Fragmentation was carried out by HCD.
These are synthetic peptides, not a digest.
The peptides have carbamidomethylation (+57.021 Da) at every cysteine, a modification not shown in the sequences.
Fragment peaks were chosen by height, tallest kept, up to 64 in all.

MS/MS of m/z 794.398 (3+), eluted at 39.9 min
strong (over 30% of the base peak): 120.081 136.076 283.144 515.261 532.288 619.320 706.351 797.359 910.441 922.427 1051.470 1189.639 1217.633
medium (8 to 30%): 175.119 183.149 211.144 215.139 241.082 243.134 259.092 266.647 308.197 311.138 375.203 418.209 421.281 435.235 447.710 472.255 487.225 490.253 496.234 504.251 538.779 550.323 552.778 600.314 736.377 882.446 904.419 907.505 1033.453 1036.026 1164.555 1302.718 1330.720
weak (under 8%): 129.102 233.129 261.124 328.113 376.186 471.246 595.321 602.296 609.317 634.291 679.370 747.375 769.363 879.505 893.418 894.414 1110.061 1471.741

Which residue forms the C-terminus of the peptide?
R, that is, arginine.

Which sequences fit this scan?
YFSNERIPPIIEESSSPPYR, probability 99%

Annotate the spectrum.
532.288 y4 | 136.076 immonium Y | 283.144 a2 | 922.427 y8 | 515.261 y4-NH3 | 1051.470 y9 | 706.351 y6 | 797.359 b6 | 1217.633 b10 | 1189.639 a10 | 619.320 y5 | 910.441 b7 | 120.081 immonium F | 552.778 b9 2+ | 882.446 a7 | 504.251 b8 2+ | 175.119 y1 | 1164.555 y10 | 435.235 y3 | 1036.026 y18 2+ | 243.134 internal IE | 487.225 internal SNER | 308.197 internal IPP | 1033.453 y9-H2O | 183.149 internal IP-CO | 215.139 internal IE-CO | 266.647 y4 2+ | 418.209 y3-NH3 | 311.138 b2 | 211.144 internal IP | 904.419 y8-H2O | 1302.718 a11 | 421.281 internal IPPI | 550.323 internal PPIIE | 241.082 internal EE-H2O | 259.092 internal EE | 600.314 b10-H2O 2+ | 1330.720 b11 | 736.377 y13 2+ | 261.124 internal PY | 609.317 b10 2+ | 233.129 internal PY-CO | 769.363 a6 | 894.414 b7-NH3 13C | 602.296 y5-NH3 | 893.418 b7-NH3 | 679.370 internal PPIIEE | 1471.741 y13

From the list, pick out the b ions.
b2, b6, b7, b8, b9, b10 and b11.